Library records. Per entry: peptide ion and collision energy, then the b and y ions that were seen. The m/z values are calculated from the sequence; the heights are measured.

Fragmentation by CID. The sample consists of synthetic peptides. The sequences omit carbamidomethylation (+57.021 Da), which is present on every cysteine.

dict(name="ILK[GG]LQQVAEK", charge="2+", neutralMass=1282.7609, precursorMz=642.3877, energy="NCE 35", mz_array=np.array([227.175,276.155,347.193,355.732,446.261,469.313,504.814,529.304,569.335,574.320,582.397,585.846,702.378,710.456,815.462,838.515,937.583,1008.620,1057.600,1137.663]), intensity_array=np.array([30,30,140,80,90,450,10,999,10,130,160,330,260,70,589,50,170,70,210,90]), ann=["b2","y2","y3","b5^2","y4","b3","b8^2","y8^2","b9^2","y5","b4","y9^2","y6","b5","y7","b6","b7","b8","y8","b9"])

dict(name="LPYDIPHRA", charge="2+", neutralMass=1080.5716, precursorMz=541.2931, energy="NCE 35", mz_array=np.array([211.144,240.638,246.156,297.180,374.207,383.215,436.225,480.268,484.751,489.234,496.769,593.352,602.318,708.379,836.430,871.442,968.495]), intensity_array=np.array([100,10,30,20,40,40,140,999,769,400,160,300,220,210,20,250,30]), ann=["b2","y4^2","y2","y5^2","b3","y3","y7^2","y4","y8^2","b4","b8^2","y5","b5","y6","b7","y7","y8"])

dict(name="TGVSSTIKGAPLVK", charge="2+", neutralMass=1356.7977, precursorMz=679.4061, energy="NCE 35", mz_array=np.array([246.181,258.145,345.177,359.265,387.721,413.281,416.232,432.209,451.751,456.318,463.805,500.277,507.321,527.355,533.257,550.837,556.819,584.377,600.372,606.353,628.882,646.341,712.472,774.436,825.556,831.457,902.494,926.603,999.547,1013.635,1100.667,1112.631,1211.699]), intensity_array=np.array([110,60,70,40,10,40,30,80,10,599,50,40,130,210,70,619,80,999,280,90,140,210,709,80,330,250,579,400,20,250,300,300,480]), ann=["y2","b3","b4","y3","b8^2","y8^2","b9^2","b5","b10^2","y4","y9^2","b11^2","y10^2","y5","b6","y11^2","b12^2","y6","y12^2","b13^2","y13^2","b7","y7","b8","y8","b9","b10","y9","b11","y10","y11","b12","b13"])

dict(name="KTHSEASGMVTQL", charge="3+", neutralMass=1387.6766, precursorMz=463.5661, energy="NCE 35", mz_array=np.array([132.102,230.150,260.160,327.664,361.208,371.180,399.691,454.241,514.745,565.269,629.298,630.798,798.374]), intensity_array=np.array([20,40,50,20,50,130,40,130,589,420,999,160,20]), ann=["y1","b2","y2","b6^2","y3","b7^2","b8^2","b4","b10^2","b11^2","b12^2","y12^2","b8"])

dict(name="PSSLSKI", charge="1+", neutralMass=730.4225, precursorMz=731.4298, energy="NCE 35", mz_array=np.array([260.197,272.124,347.229,385.208,460.313,472.240,547.345,600.335,634.377]), intensity_array=np.array([20,50,70,130,30,220,100,999,40]), ann=["y2","b3","y3","b4","y4","b5","y5","b6","y6"])

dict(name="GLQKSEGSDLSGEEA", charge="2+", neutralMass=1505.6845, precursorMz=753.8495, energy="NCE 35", mz_array=np.array([219.098,299.171,348.140,405.162,427.266,492.194,514.298,551.772,580.283,605.278,643.341,644.804,668.797,700.362,709.326,720.305,725.339,787.394,807.337,864.358,902.421,993.401,1015.505,1080.433,1102.537,1159.559,1208.528,1288.602,1336.586]), intensity_array=np.array([30,60,10,90,60,280,70,30,30,170,400,320,350,539,999,120,10,190,70,300,190,90,589,150,400,80,140,350,20]), ann=["y2","b3","y3","y4","b4","y5","b5","b11^2","b12^2","y6","b6","b13^2","y13^2","b7","b14^2","y7","y14^2","b8","y8","y9","b9","y10","b10","y11","b11","b12","y12","b13","y13"])

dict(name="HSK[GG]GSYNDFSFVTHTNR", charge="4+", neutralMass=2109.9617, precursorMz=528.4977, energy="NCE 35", mz_array=np.array([175.119,225.098,234.122,243.133,258.789,262.632,264.138,289.162,292.156,296.803,306.148,314.662,335.146,364.196,370.189,384.169,387.680,390.210,408.532,413.179,437.730,444.702,446.546,462.202,467.236,481.246,495.225,500.900,502.215,528.907,548.918,554.780,574.594,575.749,608.276,611.290,612.294,619.265,628.316,629.631,646.291,658.642,669.315,692.799,727.385,742.334,750.847,774.353,792.857,794.363,822.874,874.453,888.396,911.911,961.485,987.459,1003.423]), intensity_array=np.array([20,40,10,60,10,20,60,20,10,20,30,120,30,190,170,20,90,150,30,90,190,110,100,50,80,599,200,220,340,10,60,579,60,80,40,140,999,60,220,170,50,150,769,80,200,70,120,80,30,20,50,20,10,20,20,10,10]), ann=["y1","b2","b3^2","y6^3","b6^3","b4^2","y4^2","y2","y7^3","b7^3","b5^2","y5^2","b8^3","y6^2","y9^3","b9^3","b6^2","y3","y10^3","b10^3","y7^2","b7^2","y11^3","b11^3","b3","y8^2","b12^3","y12^3","b8^2","b13^3","y14^3","y9^2","b14^3","b9^2","b15^3","b5","y10^2","b10^2","y5","y15^3","b16^3","y16^3","y11^2","b11^2","y6","b12^2","y12^2","b6","b13^2","y13^2","y14^2","y7","b7","b15^2","y8","y16^2","b8"])

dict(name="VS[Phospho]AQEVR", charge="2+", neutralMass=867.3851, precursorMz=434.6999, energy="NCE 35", mz_array=np.array([175.119,266.148,267.074,274.187,301.666,338.111,385.166,403.230,466.170,531.289,595.212,602.326,694.281,769.324]), intensity_array=np.array([150,20,140,999,30,20,300,310,70,210,280,320,40,170]), ann=["y1","y4^2","b2","y2","y5^2","b3","y6^2","y3","b4","y4","b5","y5","b6","y6"])